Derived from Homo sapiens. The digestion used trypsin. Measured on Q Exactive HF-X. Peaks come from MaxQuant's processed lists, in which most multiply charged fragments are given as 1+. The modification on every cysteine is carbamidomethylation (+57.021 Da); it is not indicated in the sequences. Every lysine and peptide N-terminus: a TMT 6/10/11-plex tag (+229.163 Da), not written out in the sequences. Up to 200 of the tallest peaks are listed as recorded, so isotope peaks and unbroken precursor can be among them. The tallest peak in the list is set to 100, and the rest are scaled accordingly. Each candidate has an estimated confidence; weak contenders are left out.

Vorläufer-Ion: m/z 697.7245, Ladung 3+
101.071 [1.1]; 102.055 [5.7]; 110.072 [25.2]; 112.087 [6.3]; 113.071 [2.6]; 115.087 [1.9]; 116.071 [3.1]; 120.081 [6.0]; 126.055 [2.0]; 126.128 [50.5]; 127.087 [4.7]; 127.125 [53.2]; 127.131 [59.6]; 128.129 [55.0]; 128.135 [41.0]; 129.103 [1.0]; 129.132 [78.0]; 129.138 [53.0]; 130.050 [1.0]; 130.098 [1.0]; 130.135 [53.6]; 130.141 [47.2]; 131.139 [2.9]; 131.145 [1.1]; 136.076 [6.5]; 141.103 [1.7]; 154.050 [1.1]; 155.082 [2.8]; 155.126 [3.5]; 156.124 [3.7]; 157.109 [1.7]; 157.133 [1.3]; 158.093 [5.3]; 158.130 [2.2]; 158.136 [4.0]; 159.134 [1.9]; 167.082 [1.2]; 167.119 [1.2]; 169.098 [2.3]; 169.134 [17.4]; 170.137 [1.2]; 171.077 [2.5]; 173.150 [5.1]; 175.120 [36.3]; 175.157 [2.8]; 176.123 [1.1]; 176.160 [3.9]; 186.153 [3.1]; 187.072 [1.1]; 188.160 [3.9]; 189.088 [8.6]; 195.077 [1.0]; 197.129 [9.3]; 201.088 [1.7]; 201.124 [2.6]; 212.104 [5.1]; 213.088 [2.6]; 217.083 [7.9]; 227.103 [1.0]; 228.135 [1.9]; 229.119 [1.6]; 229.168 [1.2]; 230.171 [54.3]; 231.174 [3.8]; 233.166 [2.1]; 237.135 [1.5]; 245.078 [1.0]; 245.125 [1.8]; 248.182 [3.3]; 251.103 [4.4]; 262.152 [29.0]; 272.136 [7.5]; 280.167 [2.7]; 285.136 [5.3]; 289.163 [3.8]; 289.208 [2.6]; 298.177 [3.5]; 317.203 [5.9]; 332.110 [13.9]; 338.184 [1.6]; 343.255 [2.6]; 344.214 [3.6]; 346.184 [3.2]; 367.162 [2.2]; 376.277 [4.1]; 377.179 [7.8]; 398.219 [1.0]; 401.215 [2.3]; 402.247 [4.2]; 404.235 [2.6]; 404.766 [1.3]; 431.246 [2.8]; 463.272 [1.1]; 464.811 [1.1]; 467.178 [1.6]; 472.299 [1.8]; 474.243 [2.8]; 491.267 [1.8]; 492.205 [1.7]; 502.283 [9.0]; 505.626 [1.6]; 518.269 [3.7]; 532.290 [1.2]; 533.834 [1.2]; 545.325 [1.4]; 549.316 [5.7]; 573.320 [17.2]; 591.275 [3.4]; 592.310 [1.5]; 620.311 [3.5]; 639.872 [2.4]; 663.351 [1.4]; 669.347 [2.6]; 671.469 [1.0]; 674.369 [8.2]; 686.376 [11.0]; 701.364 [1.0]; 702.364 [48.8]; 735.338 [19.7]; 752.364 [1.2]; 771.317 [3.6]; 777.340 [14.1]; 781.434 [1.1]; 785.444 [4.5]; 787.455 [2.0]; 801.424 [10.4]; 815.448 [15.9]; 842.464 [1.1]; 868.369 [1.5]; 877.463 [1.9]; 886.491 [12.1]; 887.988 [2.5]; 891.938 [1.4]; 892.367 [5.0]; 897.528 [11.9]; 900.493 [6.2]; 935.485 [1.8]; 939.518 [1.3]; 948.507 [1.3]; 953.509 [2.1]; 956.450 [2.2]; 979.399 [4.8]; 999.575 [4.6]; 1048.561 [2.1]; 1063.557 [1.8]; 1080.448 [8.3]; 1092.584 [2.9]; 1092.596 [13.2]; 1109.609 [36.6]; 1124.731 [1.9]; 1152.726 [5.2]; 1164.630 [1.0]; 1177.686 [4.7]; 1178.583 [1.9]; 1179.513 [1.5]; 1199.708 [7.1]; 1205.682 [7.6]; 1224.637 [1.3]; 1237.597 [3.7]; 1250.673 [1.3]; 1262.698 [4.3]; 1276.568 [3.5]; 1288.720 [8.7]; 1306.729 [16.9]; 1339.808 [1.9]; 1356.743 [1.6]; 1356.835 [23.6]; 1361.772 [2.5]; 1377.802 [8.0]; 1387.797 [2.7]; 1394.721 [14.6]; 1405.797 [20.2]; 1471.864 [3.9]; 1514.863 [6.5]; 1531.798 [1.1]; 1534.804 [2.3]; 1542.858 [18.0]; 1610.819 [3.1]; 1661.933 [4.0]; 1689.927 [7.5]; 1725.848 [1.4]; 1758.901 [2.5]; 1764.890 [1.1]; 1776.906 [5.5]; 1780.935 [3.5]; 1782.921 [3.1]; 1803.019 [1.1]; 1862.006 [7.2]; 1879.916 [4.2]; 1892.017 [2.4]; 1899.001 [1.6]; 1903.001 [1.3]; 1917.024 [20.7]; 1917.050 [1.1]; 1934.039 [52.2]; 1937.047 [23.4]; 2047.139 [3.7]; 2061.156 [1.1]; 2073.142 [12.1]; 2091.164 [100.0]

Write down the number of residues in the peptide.
A total of 14 residues.

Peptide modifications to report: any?
Negative.

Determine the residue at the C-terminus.
It is arginine (R).

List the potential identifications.
SSSEDKITVHFINR - 0.99

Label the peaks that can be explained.
y1 = 175.12, y2 = 289.16, y3 = 402.25, y4 = 549.32, y5 = 686.38, y6 = 785.44, y7 = 886.49, y8 = 999.58, y9 = 1356.84, y10 = 1471.86, y13(2+) = 887.99, b1 = 317.20, b2 = 404.24, b3 = 491.27, b4 = 620.31, b5 = 735.34, b6 = 1092.60, b7 = 1205.68, b8 = 1306.73, b9 = 1405.80, b10 = 1542.86, b11 = 1689.93, b12 = 1803.02, b13 = 1917.05, y1-18 = 157.11, y1-17 = 158.09, y2-17 = 272.14, y4-17 = 532.29, y5-17 = 669.35, y9-17 = 1339.81, b8-18 = 1288.72, b9-18 = 1387.80, a1 = 289.21, a3 = 463.27, a7 = 1177.69, a9 = 1377.80, a10 = 1514.86, a11 = 1661.93, p = 2091.16, SED internal = 332.11, TVH internal = 338.18, HFI internal = 398.22, KITV internal = 671.47, immonium E = 102.06, immonium H = 110.07, immonium R-17 = 112.09, immonium F = 120.08, cleaved tag = 230.17, reporter = 126.13, reporter = 127.13, reporter = 127.13, reporter = 128.13, reporter = 128.14, reporter = 129.13, reporter = 129.14, reporter = 130.14, reporter = 130.14, reporter = 131.14, reporter = 131.15, y1 iso1 = 176.12, cleaved tag iso1 = 231.17

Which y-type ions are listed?
y1, y2, y3, y4, y5, y6, y7, y8, y9, y10 and y13.